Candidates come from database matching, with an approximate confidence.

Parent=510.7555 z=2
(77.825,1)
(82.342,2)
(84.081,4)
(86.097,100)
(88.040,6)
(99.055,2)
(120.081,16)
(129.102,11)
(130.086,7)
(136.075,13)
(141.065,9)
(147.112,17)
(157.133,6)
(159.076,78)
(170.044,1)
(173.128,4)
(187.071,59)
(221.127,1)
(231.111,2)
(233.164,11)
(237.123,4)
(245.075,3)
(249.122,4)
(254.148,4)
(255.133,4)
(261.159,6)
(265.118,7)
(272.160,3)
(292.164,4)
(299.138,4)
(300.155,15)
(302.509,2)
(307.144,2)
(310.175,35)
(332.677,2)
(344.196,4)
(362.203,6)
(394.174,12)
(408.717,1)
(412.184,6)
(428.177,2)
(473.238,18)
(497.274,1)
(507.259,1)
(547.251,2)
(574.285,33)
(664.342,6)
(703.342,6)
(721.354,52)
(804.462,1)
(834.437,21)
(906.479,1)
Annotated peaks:
147.112,y1 +K
310.175,y2 +Y
473.238,y3 +Y
574.285,y4 +T
721.354,y5 +F
834.437,y6 +L
187.071,b2 +DA
300.155,b3 +L
129.102,y1-H2O
130.086,y1-NH3
292.164,y2-H2O
703.342,y5-H2O
408.717,y6-H2O^2
88.040,a1
159.076,a2
272.160,a3
221.127,internal-FT-CO
231.111,internal-FT-H2O
233.164,internal-LF-CO
237.123,internal-TY-CO
249.122,internal-FT
261.159,internal-LF
265.118,internal-TY
394.174,internal-FTY-H2O
412.184,internal-FTY
428.177,internal-TYY
84.081,K-NH3 immonium
86.097,L/I immonium
120.081,F immonium
136.075,Y immonium
Sequence: DALFTYYK
Reliability: 99%
Monoisotopic mass: 1019.4964 Da
Precursor error: +0.0 ppm
Bond coverage: 6 of 7
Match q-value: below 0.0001

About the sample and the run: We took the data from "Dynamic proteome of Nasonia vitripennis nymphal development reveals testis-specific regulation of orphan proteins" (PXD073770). The analysed material came from Nasonia vitripennis. The protein sample was treated with trypsin for digestion. MS/MS acquired on Q Exactive HF.